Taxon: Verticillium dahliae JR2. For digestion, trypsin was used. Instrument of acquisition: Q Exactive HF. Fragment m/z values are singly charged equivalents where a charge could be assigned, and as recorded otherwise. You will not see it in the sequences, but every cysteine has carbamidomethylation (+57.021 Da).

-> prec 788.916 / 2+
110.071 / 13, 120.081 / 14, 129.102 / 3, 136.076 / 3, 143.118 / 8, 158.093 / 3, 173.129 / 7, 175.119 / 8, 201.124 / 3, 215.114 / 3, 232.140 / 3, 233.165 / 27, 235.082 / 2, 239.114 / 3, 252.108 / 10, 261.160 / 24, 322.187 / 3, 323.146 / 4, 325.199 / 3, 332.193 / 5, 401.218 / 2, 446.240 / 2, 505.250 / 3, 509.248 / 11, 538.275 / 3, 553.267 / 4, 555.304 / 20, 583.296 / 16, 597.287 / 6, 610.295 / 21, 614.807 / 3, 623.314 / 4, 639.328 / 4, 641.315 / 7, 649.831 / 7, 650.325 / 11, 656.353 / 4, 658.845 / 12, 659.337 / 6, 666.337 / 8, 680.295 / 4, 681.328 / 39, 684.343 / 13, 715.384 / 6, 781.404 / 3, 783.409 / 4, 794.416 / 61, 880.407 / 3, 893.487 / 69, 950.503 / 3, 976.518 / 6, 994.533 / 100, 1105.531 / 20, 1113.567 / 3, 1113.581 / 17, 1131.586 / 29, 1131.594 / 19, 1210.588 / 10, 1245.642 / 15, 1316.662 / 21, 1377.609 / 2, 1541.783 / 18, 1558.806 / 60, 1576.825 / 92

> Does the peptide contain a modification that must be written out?
None to report.

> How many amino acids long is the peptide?
Residue count: 15.

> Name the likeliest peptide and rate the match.
FLANHTVLATGGYGR [99%]

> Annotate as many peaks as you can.
175.12 = y1; 232.14 = y2; 509.25 = y5; 610.30 = y6; 681.33 = y7; 794.42 = y8; 893.49 = y9; 994.53 = y10; 1131.59 = y11; 1245.64 = y12; 623.31 = y12^2+; 1316.66 = y13; 658.85 = y13^2+; 715.38 = y14^2+; 261.16 = b2; 332.19 = b3; 446.24 = b4; 583.30 = b5; 684.34 = b6; 783.41 = b7; 158.09 = y1-NH3; 215.11 = y2-NH3; 976.52 = y10-H2O; 1113.58 = y11-H2O; 614.81 = y12-NH3^2+; 649.83 = y13-H2O^2+; 650.33 = y13-NH3^2+; 666.34 = b6-H2O; 950.50 = b9-NH3; 233.17 = a2; 555.30 = a5; 656.35 = a6; 1576.83 = precursor; 173.13 = internal TV-CO; 201.12 = internal TV; 239.11 = internal HT; 252.11 = internal NH; 323.15 = internal ANH; 110.07 = imm(H); 120.08 = imm(F); 136.08 = imm(Y)

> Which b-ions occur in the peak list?
b2, b3, b4, b5, b6 and b7.

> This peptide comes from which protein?
Succinate dehydrogenase [ubiquinone] flavoprotein subunit, mitochondrial (BJF96_g2083, A0A2J8F223), residues 247 to 261.

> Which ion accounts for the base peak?
m/z 994.533 is y10: the last 10 residues (TVLATGGYGR), charge 1+.

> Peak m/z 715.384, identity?
The peak at m/z 715.384 is the ion y14^2+, which here means the last 14 residues (LANHTVLATGGYGR), charge 2+.